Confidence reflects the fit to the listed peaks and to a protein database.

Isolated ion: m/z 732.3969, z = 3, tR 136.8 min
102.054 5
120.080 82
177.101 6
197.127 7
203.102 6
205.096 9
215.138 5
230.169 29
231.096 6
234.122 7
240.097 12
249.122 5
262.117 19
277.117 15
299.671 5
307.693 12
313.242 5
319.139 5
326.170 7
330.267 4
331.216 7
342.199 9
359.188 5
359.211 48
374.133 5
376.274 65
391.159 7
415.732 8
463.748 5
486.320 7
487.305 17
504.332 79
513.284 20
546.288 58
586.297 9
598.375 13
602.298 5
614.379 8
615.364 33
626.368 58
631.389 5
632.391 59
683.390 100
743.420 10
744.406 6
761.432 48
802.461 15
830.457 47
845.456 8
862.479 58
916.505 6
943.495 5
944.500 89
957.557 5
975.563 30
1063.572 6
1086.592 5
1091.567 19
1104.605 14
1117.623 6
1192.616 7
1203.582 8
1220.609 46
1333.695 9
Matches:
  (+229.16)-EPGLGFNFELTEQQK(+229.16): 0.99
Modified residues: a TMT 6/10/11-plex tag on the N-terminus and a TMT 6/10/11-plex tag on K15 | Theoretical neutral mass: 2194.1676 Da | Mass error: +0.6 ppm | Matched intensity: 88% | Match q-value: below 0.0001 | From protein: Medium-chain specific acyl-CoA dehydrogenase, mitochondrial (ALDH1A3, A0ABI7Y1A1) | Order taken from the database: P2-G3
Peak labels: 102.054 is imm. E, 120.080 is imm. F, 177.101 is int(GF-CO), 197.127 is int(LT-H2O), 203.102 is int(TE-CO), 205.096 is int(GF), 215.138 is int(LT), 230.169 is whole tag, 231.096 is int(TE), 234.122 is int(FN-CO), 249.122 is int(FE-CO), 262.117 is int(FN), 277.117 is int(FE), 319.139 is int(GFN), 331.216 is a1, 359.211 is b1, 376.274 is y1, 391.159 is int(NFE), 486.320 is y2-H2O, 487.305 is y2-NH3, 504.332 is y2, 513.284 is b3, 586.297 is int(PGLGFN), 598.375 is a4, 614.379 is y3-H2O, 615.364 is y3-NH3, 626.368 is b4, 632.391 is y3, 683.390 is b5, 743.420 is y4-H2O, 744.406 is y4-NH3, 761.432 is y4, 802.461 is a6, 830.457 is b6, 845.456 is y5-NH3, 862.479 is y5, 916.505 is a7, 944.500 is b7, 957.557 is y6-H2O, 975.563 is y6, 1063.572 is a8, 1086.592 is y7-H2O, 1091.567 is b8, 1104.605 is y7, 1192.616 is a9, 1203.582 is b9-NH3, 1220.609 is b9, 1333.695 is b10

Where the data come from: Organism(s): Felis catus. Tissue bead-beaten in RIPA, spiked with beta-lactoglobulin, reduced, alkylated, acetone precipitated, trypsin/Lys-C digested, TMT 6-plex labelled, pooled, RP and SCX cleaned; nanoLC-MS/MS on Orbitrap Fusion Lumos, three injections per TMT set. Sample conditions: material: kidney cortex. Proteins were subjected to digestion with trypsin. Note that the instrument was Orbitrap Fusion Lumos.